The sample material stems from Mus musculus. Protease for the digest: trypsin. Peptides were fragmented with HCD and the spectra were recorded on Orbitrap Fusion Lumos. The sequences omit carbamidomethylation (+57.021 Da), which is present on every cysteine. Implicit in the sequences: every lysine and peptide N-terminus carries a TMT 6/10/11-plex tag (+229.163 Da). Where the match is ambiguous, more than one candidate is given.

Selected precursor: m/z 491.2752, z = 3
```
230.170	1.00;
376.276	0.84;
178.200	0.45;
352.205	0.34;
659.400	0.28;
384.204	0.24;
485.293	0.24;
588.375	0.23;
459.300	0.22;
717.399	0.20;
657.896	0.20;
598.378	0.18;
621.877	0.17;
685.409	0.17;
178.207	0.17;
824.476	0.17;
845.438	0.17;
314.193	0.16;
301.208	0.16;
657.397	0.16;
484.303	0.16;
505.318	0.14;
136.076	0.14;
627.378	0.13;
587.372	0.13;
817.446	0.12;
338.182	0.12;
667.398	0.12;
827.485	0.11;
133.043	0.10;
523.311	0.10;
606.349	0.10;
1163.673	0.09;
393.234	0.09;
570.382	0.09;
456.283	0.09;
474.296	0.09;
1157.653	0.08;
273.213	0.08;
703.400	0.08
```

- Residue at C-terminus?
  Lysine (K)

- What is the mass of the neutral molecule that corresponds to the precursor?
  Take the m/z, subtract 1.00728, multiply what remains by 3, and you get 1470.804 Da.

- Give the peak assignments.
  y1 376.28, y3 627.38, y3²⁺ 314.19, b1 301.21, b3 485.29, b4 598.38, b5 685.41, b6 845.44, b5-H2O 667.40, a1 273.21, a4 570.38, a6 817.45, C(cam) immonium 133.04, tag ion 230.17

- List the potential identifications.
  APSLSCHNK [0.99]